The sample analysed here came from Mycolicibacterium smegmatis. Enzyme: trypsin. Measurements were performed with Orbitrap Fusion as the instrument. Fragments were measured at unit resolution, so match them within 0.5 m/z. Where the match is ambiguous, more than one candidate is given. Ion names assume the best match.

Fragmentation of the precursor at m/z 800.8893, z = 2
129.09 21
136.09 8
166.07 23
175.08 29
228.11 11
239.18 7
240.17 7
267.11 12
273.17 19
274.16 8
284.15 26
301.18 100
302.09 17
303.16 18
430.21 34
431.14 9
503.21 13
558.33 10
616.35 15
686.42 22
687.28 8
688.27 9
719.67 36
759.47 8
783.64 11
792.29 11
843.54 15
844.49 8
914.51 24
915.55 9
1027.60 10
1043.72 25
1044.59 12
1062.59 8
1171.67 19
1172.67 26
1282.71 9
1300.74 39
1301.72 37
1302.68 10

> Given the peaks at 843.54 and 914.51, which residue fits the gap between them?
Difference 70.97, in line with alanine (A) (residue mass 71.04).

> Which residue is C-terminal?
That is arginine (R).

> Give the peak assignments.
175.08: y1 | 273.17: a2 | 284.15: b2-NH3 | 301.18: b2 | 303.16: y3 | 430.21: b3 | 431.14: b3 M+1 | 503.21: y5 | 558.33: b4 | 616.35: y6 | 687.28: b5 | 719.67: y13²⁺ | 843.54: y8 | 914.51: y9 | 915.55: y9 M+1 | 1043.72: y10 | 1044.59: y10 M+1 | 1171.67: y11 | 1282.71: y12-H2O | 1300.74: y12 | 1301.72: y12 M+1

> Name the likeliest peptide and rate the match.
YHEQEANIIAEAGR
Chance of being right: 99%